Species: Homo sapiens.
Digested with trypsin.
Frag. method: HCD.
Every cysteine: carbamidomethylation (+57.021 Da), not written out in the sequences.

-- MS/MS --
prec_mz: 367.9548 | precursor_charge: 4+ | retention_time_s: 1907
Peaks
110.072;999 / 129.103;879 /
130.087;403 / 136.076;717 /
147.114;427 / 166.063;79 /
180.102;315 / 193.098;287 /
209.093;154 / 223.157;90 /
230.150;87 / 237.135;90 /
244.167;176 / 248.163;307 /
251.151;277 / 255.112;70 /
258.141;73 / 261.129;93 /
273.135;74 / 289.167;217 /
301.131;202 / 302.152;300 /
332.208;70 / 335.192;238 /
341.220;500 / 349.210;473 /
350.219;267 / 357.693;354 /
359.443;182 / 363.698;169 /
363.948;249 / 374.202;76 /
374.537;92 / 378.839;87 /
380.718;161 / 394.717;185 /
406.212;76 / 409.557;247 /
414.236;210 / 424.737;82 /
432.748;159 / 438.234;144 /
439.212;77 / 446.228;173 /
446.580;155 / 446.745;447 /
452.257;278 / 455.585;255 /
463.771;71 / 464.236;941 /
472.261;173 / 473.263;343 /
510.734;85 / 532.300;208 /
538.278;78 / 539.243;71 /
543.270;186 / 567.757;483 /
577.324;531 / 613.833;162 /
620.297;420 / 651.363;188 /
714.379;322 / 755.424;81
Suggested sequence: NKYHVLHIN(deam)TTK [99%]
Mods: deamidation on N9
Explained intensity: 66%
Cleavages seen: 11 of 11
From protein: Heparan sulfate 2-O-sulfotransferase 1 (HS2ST1, Q7LGA3)
Species: Homo sapiens
Measured neutral mass: 1467.790 Da
Order not shown by the fragments: none
Matched peaks:
m/z 110.072: immonium H
m/z 129.103: y1-H2O+
m/z 130.087: y1-NH3+
m/z 136.076: immonium Y
m/z 147.114: y1+
m/z 223.157: internal-LH-CO
m/z 230.150: y2-H2O+
m/z 237.135: internal-HV
m/z 248.163: y2+
m/z 251.151: internal-LH
m/z 273.135: internal-YH-CO
m/z 289.167: y5++
m/z 301.131: internal-YH
m/z 349.210: y3+
m/z 350.219: internal-HVL
m/z 357.693: y6++
m/z 363.698: parent-NH3++++
m/z 363.948: parent-NH3++++ isotope
m/z 374.202: b9+++
m/z 374.537: b9+++ isotope
m/z 406.212: b3+
m/z 409.557: y10+++
m/z 414.236: y7++
m/z 438.234: b7-NH3++
m/z 446.228: y4-H2O+
m/z 446.745: b7++
m/z 452.257: y11+++
m/z 463.771: y8++
m/z 464.236: y4+
m/z 532.300: y9++
m/z 543.270: b4+
m/z 577.324: y5+
m/z 613.833: y10++
m/z 714.379: y6+
m/z 755.424: b6+